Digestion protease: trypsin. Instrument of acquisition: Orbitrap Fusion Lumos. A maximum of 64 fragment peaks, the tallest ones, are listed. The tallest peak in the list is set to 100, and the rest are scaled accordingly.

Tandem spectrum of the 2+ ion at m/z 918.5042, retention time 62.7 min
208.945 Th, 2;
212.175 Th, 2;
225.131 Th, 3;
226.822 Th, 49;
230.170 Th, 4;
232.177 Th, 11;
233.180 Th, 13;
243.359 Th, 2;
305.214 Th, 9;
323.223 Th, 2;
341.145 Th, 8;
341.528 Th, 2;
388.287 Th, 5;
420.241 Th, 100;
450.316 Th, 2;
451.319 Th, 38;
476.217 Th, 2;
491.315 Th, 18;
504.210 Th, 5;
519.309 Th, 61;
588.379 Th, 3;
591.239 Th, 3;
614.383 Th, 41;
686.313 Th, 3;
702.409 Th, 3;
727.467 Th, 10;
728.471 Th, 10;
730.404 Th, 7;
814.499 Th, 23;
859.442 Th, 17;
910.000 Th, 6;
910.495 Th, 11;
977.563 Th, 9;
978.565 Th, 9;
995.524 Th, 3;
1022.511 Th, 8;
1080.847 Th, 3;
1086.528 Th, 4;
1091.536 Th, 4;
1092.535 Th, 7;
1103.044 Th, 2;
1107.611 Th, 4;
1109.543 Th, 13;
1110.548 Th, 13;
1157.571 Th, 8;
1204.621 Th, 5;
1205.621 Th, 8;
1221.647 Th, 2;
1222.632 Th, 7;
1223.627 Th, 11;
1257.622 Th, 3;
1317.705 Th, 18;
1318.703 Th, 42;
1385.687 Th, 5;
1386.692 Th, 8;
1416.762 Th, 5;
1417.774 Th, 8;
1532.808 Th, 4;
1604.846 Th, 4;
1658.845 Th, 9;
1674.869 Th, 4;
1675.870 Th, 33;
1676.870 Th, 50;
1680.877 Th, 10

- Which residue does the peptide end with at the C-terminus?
  K = lysine.

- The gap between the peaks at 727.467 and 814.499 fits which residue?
  A residue mass of 87.032, that of serine (S), matches the observed gap of 87.032.

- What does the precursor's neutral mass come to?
  In daltons, 1834.994, from (m/z − 1.00728) × 2.

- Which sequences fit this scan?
  [TMTpro]-DVPNEYSIYK[TMTpro]
P(correct): 0.99
Also possible: none found

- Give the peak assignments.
  b1+ = 420.241, b2+ = 519.309, y2+ = 614.383, y1+ = 451.319, y4+ = 814.499, a2+ = 491.315, y8+ = 1317.705, b5+ = 859.442, b7+ 13C = 1110.548, b7+ = 1109.543, precursor-NH3++ 13C = 910.495, y3+ = 727.467, y5+ 13C = 978.565, y5+ = 977.563, cleaved tag = 305.214, b6+ = 1022.511, y9+ 13C = 1417.774, b9+ 13C = 1386.692, internal PNE = 341.145, b8+ = 1222.632, b4+ = 730.404, precursor-NH3++ = 910.000, internal PNEY = 504.210, y9+ = 1416.762, b9+ = 1385.687, b8-H2O+ = 1204.621, b7-H2O+ = 1091.536, internal PNEYS = 591.239, a4+ = 702.409

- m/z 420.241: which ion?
  The identity of the m/z 420.241 peak is b1+: the first residue (D), charge 1+.

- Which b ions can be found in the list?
  b1, b2, b4, b5, b6, b7, b8 and b9.

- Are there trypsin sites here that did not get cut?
  Zero missed sites.